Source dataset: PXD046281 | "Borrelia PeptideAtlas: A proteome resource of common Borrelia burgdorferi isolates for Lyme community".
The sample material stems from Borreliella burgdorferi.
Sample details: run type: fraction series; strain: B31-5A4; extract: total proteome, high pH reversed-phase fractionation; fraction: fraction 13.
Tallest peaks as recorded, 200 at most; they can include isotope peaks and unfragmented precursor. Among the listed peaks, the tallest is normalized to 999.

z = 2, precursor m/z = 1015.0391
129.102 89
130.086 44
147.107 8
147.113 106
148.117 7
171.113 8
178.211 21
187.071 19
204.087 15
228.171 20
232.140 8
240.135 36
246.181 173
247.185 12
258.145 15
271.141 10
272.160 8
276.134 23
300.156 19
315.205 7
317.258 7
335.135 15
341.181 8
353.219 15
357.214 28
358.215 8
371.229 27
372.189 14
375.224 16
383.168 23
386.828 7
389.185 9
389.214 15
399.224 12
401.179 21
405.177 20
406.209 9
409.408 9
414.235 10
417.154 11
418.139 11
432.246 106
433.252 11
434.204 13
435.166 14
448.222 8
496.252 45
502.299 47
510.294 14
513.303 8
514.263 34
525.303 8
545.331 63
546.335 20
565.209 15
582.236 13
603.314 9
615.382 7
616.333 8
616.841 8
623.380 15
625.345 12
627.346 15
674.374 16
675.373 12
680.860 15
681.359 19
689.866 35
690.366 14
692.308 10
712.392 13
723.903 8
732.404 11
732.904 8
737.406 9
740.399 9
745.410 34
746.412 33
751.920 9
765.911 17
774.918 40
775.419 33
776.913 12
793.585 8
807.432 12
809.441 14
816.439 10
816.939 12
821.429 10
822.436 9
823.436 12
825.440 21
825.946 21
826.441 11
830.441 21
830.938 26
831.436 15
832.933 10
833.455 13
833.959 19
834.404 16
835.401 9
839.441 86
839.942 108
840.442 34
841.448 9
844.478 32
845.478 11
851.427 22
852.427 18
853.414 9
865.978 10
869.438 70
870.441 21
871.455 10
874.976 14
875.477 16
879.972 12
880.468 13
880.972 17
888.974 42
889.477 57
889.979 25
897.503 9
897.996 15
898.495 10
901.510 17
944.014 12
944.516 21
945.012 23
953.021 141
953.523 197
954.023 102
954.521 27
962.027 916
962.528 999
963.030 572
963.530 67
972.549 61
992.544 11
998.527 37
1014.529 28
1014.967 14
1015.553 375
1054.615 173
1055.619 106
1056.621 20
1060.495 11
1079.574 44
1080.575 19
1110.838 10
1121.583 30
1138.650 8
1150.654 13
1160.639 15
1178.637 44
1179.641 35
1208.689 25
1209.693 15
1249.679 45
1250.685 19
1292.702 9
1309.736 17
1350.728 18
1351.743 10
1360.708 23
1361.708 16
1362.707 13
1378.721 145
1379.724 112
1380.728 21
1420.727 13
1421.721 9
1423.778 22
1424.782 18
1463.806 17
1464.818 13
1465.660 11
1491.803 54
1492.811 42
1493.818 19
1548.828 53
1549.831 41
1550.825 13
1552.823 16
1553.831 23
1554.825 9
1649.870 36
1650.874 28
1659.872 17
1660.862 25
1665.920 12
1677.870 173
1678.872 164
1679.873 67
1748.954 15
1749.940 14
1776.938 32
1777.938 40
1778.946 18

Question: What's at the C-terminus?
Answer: Lysine (K)

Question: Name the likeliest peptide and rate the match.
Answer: [Acetyl]-EKLENTAM[Oxidation]PLVAEIGEVK
Match probability: 0.90
Also possible: none found

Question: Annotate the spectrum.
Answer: 129.102 y1-H2O+; 130.086 y1-NH3+; 147.113 y1+; 148.117 y1+ iso1; 228.171 y2-H2O+; 246.181 y2+; 247.185 y2+ iso1; 272.160 a2+; 300.156 b2+; 357.214 y3-H2O+; 358.215 y3-H2O+ iso1; 375.224 y3+; 414.235 y4-H2O+; 432.246 y4+; 433.252 y4+ iso1; 545.331 y5+; 546.335 y5+ iso1; 674.374 y6+; 675.373 y6+ iso1; 745.410 y7+; 844.478 y8+; 845.478 y8+ iso1; 1054.615 y10+; 1055.619 y10+ iso1; 1056.621 y10+ iso2; 1121.583 b10-CH4SO+; 1208.689 y12-CH4SO+; 1209.693 y12-CH4SO+ iso1; 1309.736 y13-CH4SO+; 1420.727 b13-CH4SO+; 1421.721 b13-CH4SO+ iso1; 1423.778 y14-CH4SO+; 1424.782 y14-CH4SO+ iso1; 1552.823 y15-CH4SO+; 1553.831 y15-CH4SO+ iso1; 1554.825 y15-CH4SO+ iso2; 1665.920 y16-CH4SO+